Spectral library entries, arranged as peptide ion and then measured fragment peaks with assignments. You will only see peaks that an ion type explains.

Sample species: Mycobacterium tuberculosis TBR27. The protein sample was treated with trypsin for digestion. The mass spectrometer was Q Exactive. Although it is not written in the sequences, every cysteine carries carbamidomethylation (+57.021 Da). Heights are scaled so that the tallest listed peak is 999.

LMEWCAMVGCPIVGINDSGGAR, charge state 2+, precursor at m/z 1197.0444
<pre>
#1 159.091,57 = immonium W
#2 175.118,43 = y(1)
#3 217.137,96 = a(2)
#4 232.076,72 = int(CA)
#5 245.131,204 = b(2)
#6 261.090,78 = int(ME)
#7 363.115,201 = int(CAM)
#8 374.174,214 = b(3)
#9 418.153,93 = int(WCA)
#10 447.174,70 = int(MEW)
#11 447.229,415 = y(5)
#12 676.302,320 = y(7)
#13 791.323,217 = b(6)
#14 846.400,718 = y(9)
#15 922.362,71 = b(7)
#16 945.469,362 = y(10)
#17 1155.614,999 = y(12)
#18 1315.632,178 = y(13)
#19 1372.663,995 = y(14)
#20 1471.732,336 = y(15)
#21 1602.767,196 = y(16)
</pre>
Chance of being right: 0.99

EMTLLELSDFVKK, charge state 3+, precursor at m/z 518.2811
<pre>
#1 120.081,368 = immonium F
#2 129.102,619 = y(1)-H2O
#3 147.113,325 = y(1)
#4 233.095,392 = a(2)
#5 243.080,216 = b(2)-H2O
#6 275.208,601 = y(2)
#7 344.127,621 = b(3)-H2O
#8 350.134,283 = int(SDF)
#9 374.277,227 = y(3)
#10 449.203,215 = int(SDFV)
#11 457.211,194 = b(4)-H2O
#12 474.262,586 = y(8)-H2O++
#13 521.344,381 = y(4)
#14 539.811,552 = y(9)++
#15 636.373,307 = y(5)
#16 723.403,999 = y(6)
#17 836.487,999 = y(7)
#18 947.520,186 = y(8)-H2O
#19 965.530,542 = y(8)
#20 1078.610,364 = y(9)
</pre>
Chance of being right: 0.99

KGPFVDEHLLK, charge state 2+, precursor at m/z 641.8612
<pre>
#1 120.081,147 = immonium F
#2 129.102,850 = y(1)-H2O
#3 130.086,123 = y(1)-NH3
#4 147.113,247 = y(1)
#5 217.134,145 = int(PF-CO)
#6 245.128,172 = int(PF)
#7 251.150,113 = int(HL)
#8 260.197,375 = y(2)
#9 267.108,103 = int(EH)
#10 373.280,126 = y(3)
#11 380.194,103 = int(EHL)
#12 382.137,99 = int(DEH)
#13 455.725,999 = b(8)++
#14 495.222,60 = int(DEHL)
#15 510.341,115 = y(4)
#16 512.266,399 = b(9)++
#17 549.303,229 = y(9)++
#18 633.353,109 = p-NH3++
#19 639.386,202 = y(5)
#20 644.343,176 = b(6)
#21 754.405,174 = y(6)
#22 773.383,233 = b(7)
#23 853.483,279 = y(7)
#24 854.475,127 = y(7) iso1
#25 910.445,536 = b(8)
#26 1000.545,210 = y(8)
#27 1023.528,270 = b(9)
#28 1097.602,57 = y(9)
#29 1154.618,372 = y(10)
</pre>
Chance of being right: 0.99

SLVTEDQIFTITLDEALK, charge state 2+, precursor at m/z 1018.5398
<pre>
#1 173.128,526 = a(2)
#2 201.123,999 = b(2)
#3 231.097,148 = int(TE)
#4 282.181,66 = b(3)-H2O
#5 300.191,255 = b(3)
#6 331.233,70 = y(3)
#7 346.124,170 = int(TED)
#8 383.228,136 = b(4)-H2O
#9 401.239,74 = b(4)
#10 460.278,133 = y(4)
#11 474.183,186 = int(TEDQ)
#12 575.302,197 = y(5)
#13 688.382,154 = y(6)
#14 773.361,64 = b(7)
#15 789.435,528 = y(7)
#16 869.414,120 = b(8)-NH3
#17 902.520,146 = y(8)
#18 1003.568,380 = y(9)
#19 1150.636,606 = y(10)
#20 1151.636,639 = y(10) iso1
#21 1263.728,224 = y(11)
#22 1264.712,235 = y(11) iso1
#23 1506.813,114 = y(13)
#24 1507.806,156 = y(13) iso1
</pre>
Chance of being right: 0.99

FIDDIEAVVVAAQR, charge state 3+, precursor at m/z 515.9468
<pre>
#1 120.081,532 = immonium F
#2 143.118,113 = int(AV-CO)
#3 171.113,115 = int(AV)
#4 171.149,157 = int(VV-CO)
#5 175.119,489 = y(1)
#6 199.144,106 = int(VV)
#7 233.164,235 = a(2)
#8 261.159,49 = b(2)
#9 286.145,159 = y(2)-NH3
#10 314.172,51 = int(IEA)
#11 344.146,153 = int(IDD)
#12 374.215,378 = y(3)
#13 445.251,999 = y(4)
#14 491.213,104 = b(4)
#15 544.319,789 = y(5)
#16 643.386,561 = y(6)
#17 733.342,55 = b(6)
#18 804.380,102 = b(7)
</pre>
Chance of being right: 0.99

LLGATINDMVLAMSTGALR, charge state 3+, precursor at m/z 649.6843
<pre>
#1 175.119,335 = y(1)
#2 199.181,307 = a(2)
#3 227.174,95 = b(2)
#4 284.196,82 = b(3)
#5 359.237,101 = y(3)
#6 416.261,496 = y(4)
#7 517.309,445 = y(5)
#8 604.340,999 = y(6)
#9 735.376,870 = y(7)
#10 798.425,310 = b(8)
#11 806.422,659 = y(8)
#12 911.452,145 = b(9)-H2O
#13 919.501,632 = y(9)
#14 1028.545,122 = b(10)
</pre>
Chance of being right: 0.99